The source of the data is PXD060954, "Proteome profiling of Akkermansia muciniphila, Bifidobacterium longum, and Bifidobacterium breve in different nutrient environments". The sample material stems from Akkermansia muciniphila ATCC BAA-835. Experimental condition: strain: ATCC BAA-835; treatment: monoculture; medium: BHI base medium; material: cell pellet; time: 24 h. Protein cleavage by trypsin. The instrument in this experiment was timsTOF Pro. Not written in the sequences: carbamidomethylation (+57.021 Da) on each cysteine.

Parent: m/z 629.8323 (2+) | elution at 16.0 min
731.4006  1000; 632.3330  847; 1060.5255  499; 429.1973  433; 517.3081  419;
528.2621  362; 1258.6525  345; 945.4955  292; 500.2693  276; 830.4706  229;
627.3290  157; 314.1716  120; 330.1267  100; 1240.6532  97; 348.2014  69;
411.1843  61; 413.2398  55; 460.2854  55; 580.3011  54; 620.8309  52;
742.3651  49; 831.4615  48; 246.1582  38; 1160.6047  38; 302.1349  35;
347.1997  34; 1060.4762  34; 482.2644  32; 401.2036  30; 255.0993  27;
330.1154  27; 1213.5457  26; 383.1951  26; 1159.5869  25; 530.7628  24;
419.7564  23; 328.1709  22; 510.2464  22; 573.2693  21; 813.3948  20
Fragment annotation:
246.1582,y(2)+ +AR
347.1997,y(3)+ +T
460.2854,y(4)+ +L
517.3081,y(5)+ +G
632.3330,y(6)+ +D
731.4006,y(7)+ +V
830.4706,y(8)+ +V
945.4955,y(9)+ +D
1060.5255,y(10)+ +D
530.7628,y(10)++
1159.5869,y(11)+ +V
580.3011,y(11)++
314.1716,b(3)+ +VVD
429.1973,b(4)+ +D
528.2621,b(5)+ +V
627.3290,b(6)+ +V
742.3651,b(7)+ +D
411.1843,b(4)-H2O+
510.2464,b(5)-H2O+
401.2036,a(4)+
500.2693,a(5)+
620.8309,precursor-H2O++
1258.6525,precursor+
330.1267,internal-VDD
Best candidate: VVDDVVDGLTAR, probability 0.99
Elemental formula: C53H91N15O20; Matched intensity: 90%; Backbone bonds with an ion: 10 of 11; Observed mass: 1257.650 Da; Order taken from the database: A11-R12